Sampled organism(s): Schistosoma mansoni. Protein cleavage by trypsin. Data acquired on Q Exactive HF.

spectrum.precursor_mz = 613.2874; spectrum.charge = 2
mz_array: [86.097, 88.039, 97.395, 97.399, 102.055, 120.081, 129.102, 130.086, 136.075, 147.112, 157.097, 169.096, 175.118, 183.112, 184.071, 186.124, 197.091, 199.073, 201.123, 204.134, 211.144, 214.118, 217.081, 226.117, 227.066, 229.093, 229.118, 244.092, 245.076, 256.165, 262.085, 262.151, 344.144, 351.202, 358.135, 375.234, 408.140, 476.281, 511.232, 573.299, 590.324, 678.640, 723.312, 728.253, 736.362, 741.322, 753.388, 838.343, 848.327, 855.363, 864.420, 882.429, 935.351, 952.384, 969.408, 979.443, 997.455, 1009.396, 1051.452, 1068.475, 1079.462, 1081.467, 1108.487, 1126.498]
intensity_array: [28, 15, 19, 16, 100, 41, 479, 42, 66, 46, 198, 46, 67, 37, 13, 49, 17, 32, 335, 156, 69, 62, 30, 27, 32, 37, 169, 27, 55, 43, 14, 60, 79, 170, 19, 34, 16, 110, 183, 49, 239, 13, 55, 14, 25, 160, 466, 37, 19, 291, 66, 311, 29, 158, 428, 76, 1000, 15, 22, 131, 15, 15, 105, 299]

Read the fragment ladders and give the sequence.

Precursor: m/z 613.2874; charge: 2+; neutral mass: 1224.560 Da.

The y series goes from the C-terminus, and its starting value is water plus a proton (19.018):
y1 175.118: +156.100 = R
y2 262.151: +87.033 = S
y3 375.234: +113.083 = L/I
y4 476.281: +101.047 = T
y5 590.324: +114.043 = N
y6 753.388: +163.064 = Y
y7 882.429: +129.041 = E
y8 997.455: +115.026 = D
y9 1126.498: +129.043 = E
The gap from the last y ion to the whole peptide (MH+) is 99.07, which corresponds to V

Stepping through the b ions from the N-terminus, beginning from a proton (1.007):
b2 229.118: +228.111 = a gap that may be D + L/I, or E + V, or M + P (this step gives no order)
b3 344.144: +115.026 = D
b(n) 1051.452: +707.308 = a gap that this step does not resolve
Subtracting water and the last b ion from MH+: 156.10 = R

The sequence assigned to this spectrum is VEDEYNTLSR, and its computed mass is 1224.562 Da. The steps do not tell L from I, so the letters chosen there are not shown by the ladders.

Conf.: near certain
Fragment assignments: {"997.455": "y8", "753.388": "y6", "201.123": "a2", "882.429": "y7", "1126.498": "y9", "590.324": "y5", "229.118": "b2", "476.281": "y4", "1108.487": "y9-H2O", "102.055": "E immonium", "344.144": "b3", "979.443": "y8-H2O", "175.118": "y1", "864.420": "y7-H2O", "136.075": "Y immonium", "262.151": "y2", "245.076": "int ED", "573.299": "y5-NH3", "375.234": "y3", "227.066": "int ED-H2O", "217.081": "int ED-CO", "86.097": "L/I immonium", "736.362": "y6-NH3", "1051.452": "b9", "408.140": "int DEY", "88.039": "D immonium"}
Another precursor seems to contribute: GVVNNETC[Carbamidomethyl]FGK [z=2] - y1 147.112, b2 157.097, y2 204.134, b3 256.165, y3 351.202, y4 511.232, y6 741.322, y7 855.363, y8 969.408, y9 1068.475